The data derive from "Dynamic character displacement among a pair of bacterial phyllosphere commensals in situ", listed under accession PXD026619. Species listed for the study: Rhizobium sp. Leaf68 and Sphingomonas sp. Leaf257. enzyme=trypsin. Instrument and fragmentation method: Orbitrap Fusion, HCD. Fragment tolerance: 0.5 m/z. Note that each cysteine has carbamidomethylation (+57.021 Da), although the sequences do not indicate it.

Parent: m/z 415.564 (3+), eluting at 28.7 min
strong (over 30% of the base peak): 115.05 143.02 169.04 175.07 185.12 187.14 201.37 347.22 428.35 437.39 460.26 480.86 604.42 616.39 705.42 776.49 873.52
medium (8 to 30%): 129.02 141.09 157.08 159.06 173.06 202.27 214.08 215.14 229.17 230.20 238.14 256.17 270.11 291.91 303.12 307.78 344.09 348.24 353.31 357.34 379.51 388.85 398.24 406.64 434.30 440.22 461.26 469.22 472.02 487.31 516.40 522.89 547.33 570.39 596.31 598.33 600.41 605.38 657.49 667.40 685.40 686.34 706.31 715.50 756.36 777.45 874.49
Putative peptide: AAAASPATGLMKR, 0.99
Molecular formula: C52H93N17O16S
Share of listed intensity explained: 50%
Bonds covered: 10 of 12
Order not fixed by the main ion series: M11-K12
Marked peaks: {"175.07": "y1", "434.30": "y3", "547.33": "y4", "604.42": "y5", "705.42": "y6", "353.31": "y6²⁺", "776.49": "y7", "388.85": "y7²⁺", "873.52": "y8", "437.39": "y8²⁺", "480.86": "y9²⁺", "516.40": "y10²⁺", "143.02": "b2", "214.08": "b3", "469.22": "b6", "157.08": "y1-H2O", "115.05": "a2", "472.02": "b11²⁺ or y9-H2O²⁺", "605.38": "y5+i", "706.31": "y6+i", "777.45": "y7+i", "874.49": "y8+i"}